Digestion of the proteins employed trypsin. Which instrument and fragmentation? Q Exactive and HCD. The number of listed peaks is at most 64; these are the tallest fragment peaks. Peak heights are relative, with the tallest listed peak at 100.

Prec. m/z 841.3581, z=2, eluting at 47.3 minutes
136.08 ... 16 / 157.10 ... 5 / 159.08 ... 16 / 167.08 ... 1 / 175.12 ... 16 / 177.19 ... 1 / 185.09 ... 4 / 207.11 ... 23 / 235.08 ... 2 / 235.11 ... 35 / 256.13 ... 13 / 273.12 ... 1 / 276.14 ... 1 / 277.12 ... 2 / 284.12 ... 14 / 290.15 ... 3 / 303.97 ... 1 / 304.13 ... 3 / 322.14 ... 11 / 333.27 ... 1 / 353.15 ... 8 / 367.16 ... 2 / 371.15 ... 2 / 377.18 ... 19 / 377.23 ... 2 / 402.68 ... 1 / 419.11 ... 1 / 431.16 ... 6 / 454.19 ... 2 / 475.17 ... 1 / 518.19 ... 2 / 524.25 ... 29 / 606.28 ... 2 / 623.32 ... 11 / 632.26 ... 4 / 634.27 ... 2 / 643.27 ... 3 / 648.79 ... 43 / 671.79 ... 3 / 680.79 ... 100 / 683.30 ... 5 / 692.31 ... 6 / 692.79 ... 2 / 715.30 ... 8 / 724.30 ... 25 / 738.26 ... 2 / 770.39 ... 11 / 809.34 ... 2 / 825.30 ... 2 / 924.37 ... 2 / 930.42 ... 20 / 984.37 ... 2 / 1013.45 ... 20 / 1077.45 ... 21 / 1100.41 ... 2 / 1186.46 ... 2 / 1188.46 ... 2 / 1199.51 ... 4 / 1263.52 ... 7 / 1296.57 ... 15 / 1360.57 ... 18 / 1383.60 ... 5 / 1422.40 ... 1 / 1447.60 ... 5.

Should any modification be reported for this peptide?
The answer is yes: carbamidomethylation on E5, oxidation on M6 and carbamidomethylation on C7.

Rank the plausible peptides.
1. YASPE(+57.02)M(+15.99)C(+57.02)FVFSDR (highly likely)

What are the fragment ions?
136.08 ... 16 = immonium Y / 157.10 ... 5 = int SP-CO / 159.08 ... 16 = int AS / 167.08 ... 1 = int SP-H2O / 175.12 ... 16 = y1 / 177.19 ... 1 = ? / 185.09 ... 4 = int SP / 207.11 ... 23 = a2 / 235.08 ... 2 = ? / 235.11 ... 35 = b2 / 256.13 ... 13 = int ASP / 273.12 ... 1 = y2-NH3 / 276.14 ... 1 = ? / 277.12 ... 2 = ? / 284.12 ... 14 = int PE(+57.02) / 290.15 ... 3 = y2 / 303.97 ... 1 = ? / 304.13 ... 3 = b3-H2O / 322.14 ... 11 = b3 / 333.27 ... 1 = ? / 353.15 ... 8 = int SPE(+57.02)-H2O / 367.16 ... 2 = ? / 371.15 ... 2 = int SPE(+57.02) / 377.18 ... 19 = y3 / 377.23 ... 2 = ? / 402.68 ... 1 = ? / 419.11 ... 1 = ? / 431.16 ... 6 = int PE(+57.02)M(+15.99) / 454.19 ... 2 = ? / 475.17 ... 1 = ? / 518.19 ... 2 = int SPE(+57.02)M(+15.99) / 524.25 ... 29 = y4 / 606.28 ... 2 = ? / 623.32 ... 11 = ? / 632.26 ... 4 = y9^2 / 634.27 ... 2 = ? / 643.27 ... 3 = ? / 648.79 ... 43 = y10-CH4SO^2 / 671.79 ... 3 = y10-H2O^2 / 680.79 ... 100 = y10^2 / 683.30 ... 5 = ? / 692.31 ... 6 = y11-CH4SO^2 / 692.79 ... 2 = ? / 715.30 ... 8 = y11-H2O^2 / 724.30 ... 25 = y11^2 / 738.26 ... 2 = int PE(+57.02)M(+15.99)C(+57.02)F / 770.39 ... 11 = y6 / 809.34 ... 2 = ? / 825.30 ... 2 = ? / 924.37 ... 2 = ? / 930.42 ... 20 = y7 / 984.37 ... 2 = ? / 1013.45 ... 20 = y8-CH4SO / 1077.45 ... 21 = y8 / 1100.41 ... 2 = ? / 1186.46 ... 2 = ? / 1188.46 ... 2 = ? / 1199.51 ... 4 = y9-CH4SO / 1263.52 ... 7 = y9 / 1296.57 ... 15 = y10-CH4SO / 1360.57 ... 18 = y10 / 1383.60 ... 5 = y11-CH4SO / 1422.40 ... 1 = ? / 1447.60 ... 5 = y11.

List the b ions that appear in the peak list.
b2 and b3.

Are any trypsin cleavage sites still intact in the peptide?
Zero missed sites.

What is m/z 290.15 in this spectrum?
The ion at m/z 290.15 is y2, corresponding to the last 2 residues (DR), charge 1+.

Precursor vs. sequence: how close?
We calculate m/z 841.3529, so the error is +6.2 ppm.